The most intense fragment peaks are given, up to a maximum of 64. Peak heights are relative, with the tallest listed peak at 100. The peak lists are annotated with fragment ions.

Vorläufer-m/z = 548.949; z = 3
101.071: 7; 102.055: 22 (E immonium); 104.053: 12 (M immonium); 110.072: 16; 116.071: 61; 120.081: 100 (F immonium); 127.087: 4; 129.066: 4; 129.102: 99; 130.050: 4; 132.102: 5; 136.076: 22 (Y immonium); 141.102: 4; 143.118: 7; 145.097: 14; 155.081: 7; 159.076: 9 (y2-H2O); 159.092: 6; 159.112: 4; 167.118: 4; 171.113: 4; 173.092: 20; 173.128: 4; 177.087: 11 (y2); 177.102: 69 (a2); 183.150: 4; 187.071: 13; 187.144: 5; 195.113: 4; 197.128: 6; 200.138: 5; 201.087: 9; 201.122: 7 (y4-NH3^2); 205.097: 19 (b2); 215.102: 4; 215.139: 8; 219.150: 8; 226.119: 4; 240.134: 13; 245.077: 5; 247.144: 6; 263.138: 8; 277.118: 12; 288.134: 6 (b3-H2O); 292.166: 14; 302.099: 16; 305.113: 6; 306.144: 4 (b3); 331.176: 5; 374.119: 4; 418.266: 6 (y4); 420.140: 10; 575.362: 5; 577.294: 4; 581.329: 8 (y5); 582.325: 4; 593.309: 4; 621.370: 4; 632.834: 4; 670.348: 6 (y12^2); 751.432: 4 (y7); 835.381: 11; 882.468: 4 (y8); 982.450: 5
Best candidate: GFTAEEKMGIYKLTG 0.99
Modified residues: none; Elemental formula: C74H117N17O23S; Monoisotopic mass: 1643.8229 Da; Neutral mass: 1643.825 Da; Residues the ladder does not order: G1-F2, A4-K7, G9-I10, K12-L13, T14-G15

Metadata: The sample material stems from Siniperca chuatsi. The sample: material: fermented fish (Chouguiyu); treatment: spontaneous fermentation; time: 8 days fermentation; extract: peptide extract (0.01 M HCl, ethanol deproteinised). No digest: the peptides were measured without adding a protease. MS2 spectra: HCD, acquired on Q Exactive HF.